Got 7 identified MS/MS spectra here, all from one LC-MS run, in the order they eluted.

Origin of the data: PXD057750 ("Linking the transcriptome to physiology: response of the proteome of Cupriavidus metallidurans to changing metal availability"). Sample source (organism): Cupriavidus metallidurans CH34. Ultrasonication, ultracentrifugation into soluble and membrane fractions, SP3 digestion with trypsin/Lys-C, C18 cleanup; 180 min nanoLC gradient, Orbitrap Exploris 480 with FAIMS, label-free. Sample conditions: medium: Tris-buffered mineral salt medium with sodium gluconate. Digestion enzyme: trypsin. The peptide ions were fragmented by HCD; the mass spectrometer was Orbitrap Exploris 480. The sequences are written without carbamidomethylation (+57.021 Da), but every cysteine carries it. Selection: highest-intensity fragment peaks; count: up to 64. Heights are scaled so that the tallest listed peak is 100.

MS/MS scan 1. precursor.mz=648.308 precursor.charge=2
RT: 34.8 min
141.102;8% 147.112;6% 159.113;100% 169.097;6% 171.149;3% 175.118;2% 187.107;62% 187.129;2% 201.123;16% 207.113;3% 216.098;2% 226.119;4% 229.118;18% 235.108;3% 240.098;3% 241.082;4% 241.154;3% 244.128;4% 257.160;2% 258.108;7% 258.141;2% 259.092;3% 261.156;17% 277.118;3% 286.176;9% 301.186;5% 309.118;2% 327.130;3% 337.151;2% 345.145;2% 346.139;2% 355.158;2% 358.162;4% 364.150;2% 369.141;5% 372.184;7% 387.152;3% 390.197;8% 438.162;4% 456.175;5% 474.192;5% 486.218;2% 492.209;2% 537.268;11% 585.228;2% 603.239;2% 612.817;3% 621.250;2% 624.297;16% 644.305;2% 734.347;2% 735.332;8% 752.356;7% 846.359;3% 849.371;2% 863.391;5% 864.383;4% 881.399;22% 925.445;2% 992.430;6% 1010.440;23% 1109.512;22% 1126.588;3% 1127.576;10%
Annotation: 147.112 [y1+], 261.156 [y2+], 390.197 [y3+], 537.268 [y4+], 624.297 [y5+], 752.356 [y6+], 881.399 [y7+], 1010.440 [y8+], 1109.512 [y9+], 187.107 [b2+], 286.176 [b3+], 244.128 [y2-NH3+], 372.184 [y3-H2O+], 734.347 [y6-H2O+], 735.332 [y6-NH3+], 863.391 [y7-H2O+], 992.430 [y8-H2O+], 169.097 [b2-H2O+], 159.113 [a2+], 201.123 [int(VE-CO)], 207.113 [int(SF-CO)], 216.098 [int(QS)], 229.118 [int(VE)], 235.108 [int(SF)], 240.098 [int(EQ-H2O)], 241.082 [int(EE-H2O)], 258.108 [int(EQ)], 259.092 [int(EE)], 277.118 [int(FE)], 346.139 [int(SFE-H2O)], 358.162 [int(VEE)], 364.150 [int(SFE)], 369.141 [int(EEQ-H2O)], 387.152 [int(EEQ)], 486.218 [int(VEEQ)], 492.209 [int(EQSF)]
Top candidate: SVVEEQSFENK
Match confidence: 0.99
Lower-ranked matches: none
Elemental formula: C55H86N14O22
Matched intensity: 83%
Protein's organism: Cupriavidus metallidurans
Order taken from the database: S1-V2

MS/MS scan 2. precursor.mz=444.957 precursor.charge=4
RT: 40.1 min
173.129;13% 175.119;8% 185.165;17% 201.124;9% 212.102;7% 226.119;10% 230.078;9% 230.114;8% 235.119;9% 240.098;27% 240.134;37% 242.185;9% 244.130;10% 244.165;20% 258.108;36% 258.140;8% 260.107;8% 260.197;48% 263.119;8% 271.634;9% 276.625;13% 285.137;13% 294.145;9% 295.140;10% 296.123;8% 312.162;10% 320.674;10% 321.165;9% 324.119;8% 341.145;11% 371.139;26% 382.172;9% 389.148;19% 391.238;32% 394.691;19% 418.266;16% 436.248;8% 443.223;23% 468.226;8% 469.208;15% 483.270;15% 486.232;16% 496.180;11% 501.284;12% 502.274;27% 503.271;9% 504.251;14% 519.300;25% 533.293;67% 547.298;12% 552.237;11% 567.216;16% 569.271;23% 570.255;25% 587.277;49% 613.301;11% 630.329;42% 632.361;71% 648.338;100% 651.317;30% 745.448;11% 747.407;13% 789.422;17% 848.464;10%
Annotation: 175.119 [y1+], 504.251 [y5+], 651.317 [y6+], 394.691 [y7++], 443.223 [y8++], 496.180 [b4+], 567.216 [b5+], 486.232 [y5-H2O+], 324.119 [b6-NH3++]
Top candidate: DQHDAPLDPHFSGQGR
Match confidence: 0.90
Lower-ranked matches: none
Elemental formula: C75H109N25O26
Matched intensity: 12%
Protein's organism: Cupriavidus metallidurans
Order taken from the database: D1-D4, P6-D8, S12-G15
Probable second peptide in the scan: NDKQTVEQMLK [z=3] - 230.078 [b2+], 260.197 [y2+], 391.238 [y3+], 519.300 [y4+], 587.277 [b5+], 648.338 [y5+], 747.407 [y6+]

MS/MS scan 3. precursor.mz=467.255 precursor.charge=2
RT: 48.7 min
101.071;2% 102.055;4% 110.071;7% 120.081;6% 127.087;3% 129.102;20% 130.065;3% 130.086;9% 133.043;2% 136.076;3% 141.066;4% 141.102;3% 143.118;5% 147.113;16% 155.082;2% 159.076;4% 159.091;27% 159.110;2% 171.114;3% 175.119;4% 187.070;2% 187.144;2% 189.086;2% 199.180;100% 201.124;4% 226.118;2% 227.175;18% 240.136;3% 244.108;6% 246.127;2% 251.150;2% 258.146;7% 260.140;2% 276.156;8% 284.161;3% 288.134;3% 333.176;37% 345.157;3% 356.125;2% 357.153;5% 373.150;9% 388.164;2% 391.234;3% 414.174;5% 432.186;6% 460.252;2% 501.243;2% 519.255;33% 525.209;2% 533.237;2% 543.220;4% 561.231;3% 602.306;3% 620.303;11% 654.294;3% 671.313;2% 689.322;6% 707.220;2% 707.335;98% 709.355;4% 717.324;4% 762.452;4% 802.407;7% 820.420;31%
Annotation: 147.113 [y1+], 276.156 [y2+], 333.176 [y3+], 519.255 [y4+], 620.303 [y5+], 707.335 [y6+], 820.420 [y7+], 227.175 [b2+], 129.102 [y1-H2O+], 130.086 [y1-NH3+], 258.146 [y2-H2O+], 501.243 [y4-H2O+], 689.322 [y6-H2O+], 802.407 [y7-H2O+], 199.180 [a2+], 159.076 [int(GE-CO)], 187.070 [int(GE)], 189.086 [int(ST)], 201.124 [int(LS)], 244.108 [int(WG)], 260.140 [int(TW-CO)], 288.134 [int(TW)], 345.157 [int(TWG)], 373.150 [int(WGE)], 432.186 [int(STWG)], 102.055 [imm E], 159.091 [imm W]
Top candidate: LLSTWGEK
Match confidence: 0.99
Lower-ranked matches: none
Elemental formula: C43H68N10O13
Matched intensity: 81%
Protein's organism: Cupriavidus metallidurans
Order taken from the database: none

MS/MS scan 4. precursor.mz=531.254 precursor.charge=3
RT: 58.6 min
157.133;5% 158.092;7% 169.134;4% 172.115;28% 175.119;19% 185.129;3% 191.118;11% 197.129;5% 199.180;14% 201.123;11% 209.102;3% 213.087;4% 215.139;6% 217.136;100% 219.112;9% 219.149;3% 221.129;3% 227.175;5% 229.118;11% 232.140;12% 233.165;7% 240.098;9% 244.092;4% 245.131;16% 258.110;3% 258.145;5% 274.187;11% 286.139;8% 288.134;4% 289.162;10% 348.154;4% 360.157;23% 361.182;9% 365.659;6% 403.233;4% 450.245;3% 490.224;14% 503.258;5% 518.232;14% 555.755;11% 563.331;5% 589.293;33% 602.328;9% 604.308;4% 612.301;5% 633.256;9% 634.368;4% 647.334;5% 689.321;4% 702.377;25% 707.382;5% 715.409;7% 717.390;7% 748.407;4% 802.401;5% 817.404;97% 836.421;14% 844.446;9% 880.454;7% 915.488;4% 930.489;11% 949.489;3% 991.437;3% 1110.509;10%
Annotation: 175.119 [y1+], 232.140 [y2+], 289.162 [y3+], 518.232 [y6+], 633.256 [y7+], 365.659 [y8++], 258.145 [b2+], 748.407 [b6+], 158.092 [y1-NH3+]
Top candidate: EKFVPFGGPDGGDGGR
Match confidence: 0.90
Lower-ranked matches: none
Elemental formula: C70H102N20O23
Matched intensity: 12%
Protein's organism: Cupriavidus metallidurans
Order taken from the database: E1-K2, F3-F6, G11-D13
Probable second peptide in the scan: MIDIVEEGR [z=2] - 245.131 [b2+], 360.157 [b3+], 361.182 [y3+], 490.224 [y4+], 589.293 [y5+], 702.377 [y6+], 817.404 [y7+], 930.489 [y8+]

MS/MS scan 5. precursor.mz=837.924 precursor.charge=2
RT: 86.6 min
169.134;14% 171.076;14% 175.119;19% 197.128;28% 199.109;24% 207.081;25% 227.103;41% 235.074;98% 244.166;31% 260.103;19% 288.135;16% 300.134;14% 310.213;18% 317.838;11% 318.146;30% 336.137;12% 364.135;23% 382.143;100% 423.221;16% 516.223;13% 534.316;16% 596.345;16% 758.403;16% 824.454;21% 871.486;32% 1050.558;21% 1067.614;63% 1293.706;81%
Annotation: 244.166 [y2+], 758.403 [y7+], 871.486 [y8+], 1067.614 [y10+], 1293.706 [y12+], 235.074 [b2+], 382.143 [b3+], 171.076 [b2-CH4SO+], 318.146 [b3-CH4SO+], 364.135 [b3-H2O+], 207.081 [a2+], 169.134 [int(PV-CO)], 197.128 [int(PV)], 199.109 [int(PE-CO)], 227.103 [int(PE)], 310.213 [int(PVI)], 423.221 [int(PEPV)]
Top candidate: M[Oxidation]SFPEPVISQAVEPK
Match confidence: 0.90
Lower-ranked matches: none
Elemental formula: C75H119N17O24S
Matched intensity: 79%
Protein's organism: Cupriavidus metallidurans
Order taken from the database: M1-S2, P4-E5, P6-V7, S9-E13, P14-K15

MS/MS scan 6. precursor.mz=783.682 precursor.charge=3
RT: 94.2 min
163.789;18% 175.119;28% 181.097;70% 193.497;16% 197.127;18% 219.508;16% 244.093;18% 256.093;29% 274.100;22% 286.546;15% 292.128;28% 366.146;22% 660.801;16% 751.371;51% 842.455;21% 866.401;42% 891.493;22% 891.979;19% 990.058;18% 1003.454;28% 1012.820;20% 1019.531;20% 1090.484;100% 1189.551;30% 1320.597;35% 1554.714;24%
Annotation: 175.119 [y1+], 751.371 [y6+], 866.401 [y7+], 1003.454 [y8+], 1090.484 [y9+], 1189.551 [y10+], 1320.597 [y11+], 660.801 [y11++], 1554.714 [y13+], 292.128 [b2+], 244.093 [int(QD)], 256.093 [int(DTG-H2O)], 274.100 [int(DTG)], 366.146 [int(MSF)]
Top candidate: YQDTGVMSFMVSHDGQVYER
Match confidence: 0.90
Lower-ranked matches: none
Elemental formula: C101H149N27O34S2
Matched intensity: 63%
Protein's organism: Cupriavidus metallidurans
Order taken from the database: Y1-Q2, D3-M7, S8-F9, G15-E19

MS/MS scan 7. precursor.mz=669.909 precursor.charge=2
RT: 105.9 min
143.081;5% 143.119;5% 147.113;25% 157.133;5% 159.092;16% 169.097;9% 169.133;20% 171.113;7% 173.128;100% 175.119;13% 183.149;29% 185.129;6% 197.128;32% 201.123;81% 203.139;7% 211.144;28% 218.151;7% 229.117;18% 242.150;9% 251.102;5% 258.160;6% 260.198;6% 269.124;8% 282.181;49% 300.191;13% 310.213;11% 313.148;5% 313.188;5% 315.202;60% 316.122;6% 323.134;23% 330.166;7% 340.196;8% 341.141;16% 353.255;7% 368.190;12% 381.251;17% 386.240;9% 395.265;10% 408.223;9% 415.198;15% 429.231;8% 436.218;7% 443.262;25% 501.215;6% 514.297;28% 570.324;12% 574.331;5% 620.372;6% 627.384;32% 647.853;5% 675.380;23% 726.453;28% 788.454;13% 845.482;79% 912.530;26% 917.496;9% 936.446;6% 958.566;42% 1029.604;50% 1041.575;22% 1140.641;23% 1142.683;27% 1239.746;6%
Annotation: 175.119 [y1+], 574.331 [y5+], 675.380 [y6+], 788.454 [y7+], 845.482 [y8+], 958.566 [y9+], 1029.604 [y10+], 1142.683 [y11+], 1239.746 [y12+], 620.372 [y12++], 197.128 [b2+], 310.213 [b3+], 381.251 [b4+], 169.133 [a2+], 353.255 [a4+], 242.150 [int(ALG)], 282.181 [int(PLA)], 313.188 [int(LQA)], 395.265 [int(PLAL)]
Top candidate: VPLALGLTSLQAR
Match confidence: 0.99
Lower-ranked matches: none
Elemental formula: C60H107N17O17
Matched intensity: 35%
Protein's organism: Cupriavidus metallidurans
Order taken from the database: S9-A12
Probable second peptide in the scan: TVVEWVLAGAPAK [z=2] - 147.113 [y1+], 201.123 [b2+], 218.151 [y2+], 300.191 [b3+], 315.202 [y3+], 386.240 [y4+], 429.231 [b4+], 443.262 [y5+], 514.297 [y6+], 627.384 [y7+], 726.453 [y8+], 912.530 [y9+], 1041.575 [y10+], 1140.641 [y11+]